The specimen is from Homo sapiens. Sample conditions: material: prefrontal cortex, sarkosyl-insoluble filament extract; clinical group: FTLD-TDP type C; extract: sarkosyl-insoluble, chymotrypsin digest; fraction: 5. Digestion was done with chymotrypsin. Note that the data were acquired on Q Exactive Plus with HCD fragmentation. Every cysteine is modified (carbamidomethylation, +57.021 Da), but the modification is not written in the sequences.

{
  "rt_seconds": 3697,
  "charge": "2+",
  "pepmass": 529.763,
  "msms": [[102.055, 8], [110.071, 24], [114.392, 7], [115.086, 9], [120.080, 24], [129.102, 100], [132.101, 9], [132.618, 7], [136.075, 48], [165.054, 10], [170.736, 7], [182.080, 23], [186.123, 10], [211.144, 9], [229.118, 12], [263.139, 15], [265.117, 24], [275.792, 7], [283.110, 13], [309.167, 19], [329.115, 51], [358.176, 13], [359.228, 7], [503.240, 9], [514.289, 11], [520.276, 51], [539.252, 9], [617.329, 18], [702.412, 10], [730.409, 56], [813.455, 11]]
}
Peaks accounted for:
182.080: y1
329.115: y2
539.252: y4
520.276: b4
617.329: b5
309.167: b5^2+
730.409: b6
265.117: y2-CH4SO
211.144: b2-NH3
702.412: a6
229.118: int. VE
358.176: int. PIM(ox)
102.055: E immonium
136.075: Y immonium
Proposed peptide: KVEYPIM(ox)Y
Probability correct: 99%
Other possibilities: none
Modifications: oxidation on M7
Molecular formula: C50H75N9O14S
Monoisotopic mass: 1057.5154 Da
Explained intensity: 56%
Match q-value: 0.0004
Taxon: Homo sapiens
Neutral mass: 1057.511 Da